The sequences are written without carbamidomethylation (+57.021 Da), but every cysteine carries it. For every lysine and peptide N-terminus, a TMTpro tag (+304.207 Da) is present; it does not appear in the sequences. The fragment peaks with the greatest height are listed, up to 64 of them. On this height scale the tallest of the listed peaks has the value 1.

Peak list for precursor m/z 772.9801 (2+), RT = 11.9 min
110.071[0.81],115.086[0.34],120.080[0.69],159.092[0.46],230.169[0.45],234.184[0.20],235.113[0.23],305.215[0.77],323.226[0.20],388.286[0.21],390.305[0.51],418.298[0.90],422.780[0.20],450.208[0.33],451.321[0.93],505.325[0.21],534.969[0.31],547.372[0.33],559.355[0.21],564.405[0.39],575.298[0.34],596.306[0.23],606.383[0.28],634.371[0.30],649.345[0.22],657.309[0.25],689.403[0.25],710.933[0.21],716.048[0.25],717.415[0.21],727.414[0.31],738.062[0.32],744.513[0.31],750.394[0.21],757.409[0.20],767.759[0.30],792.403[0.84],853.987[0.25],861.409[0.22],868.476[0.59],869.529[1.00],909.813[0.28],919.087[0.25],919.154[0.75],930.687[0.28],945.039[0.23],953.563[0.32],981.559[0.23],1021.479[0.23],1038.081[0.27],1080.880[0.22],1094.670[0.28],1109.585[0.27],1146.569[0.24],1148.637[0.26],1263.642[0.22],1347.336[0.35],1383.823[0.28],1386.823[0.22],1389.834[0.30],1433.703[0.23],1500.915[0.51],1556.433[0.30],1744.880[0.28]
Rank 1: LSEFSLLK
Match confidence: 99%
Calculated monoisotopic mass: 1543.9471 Da; Mass error: -0.9 ppm; Matched intensity: 26%; Bonds covered: 5 of 7; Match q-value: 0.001; Protein: Nesprin-1 (SYNE1, Q8NF91); Location: 5124-5131; Protein's organism: Homo sapiens; Measured neutral mass: 1543.946 Da; Residues whose order the peaks leave open: S2-E3, F4-S5
Assigned peaks: 451.321 (y1); 564.405 (y2); 418.298 (b1); 634.371 (b3); 868.476 (b5); 981.559 (b6); 390.305 (a1); 606.383 (a3); 953.563 (a6); 120.080 (immonium F); 305.215 (cleaved tag)

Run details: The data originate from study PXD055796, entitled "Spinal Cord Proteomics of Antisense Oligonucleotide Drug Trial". Sample organism: Homo sapiens. Experimental condition: run type: fraction series; material: spinal cord tissue; extract: high-pH reversed-phase peptide fraction; fraction: 24. enzyme=trypsin. MS2 spectra: HCD, acquired on Orbitrap Astral.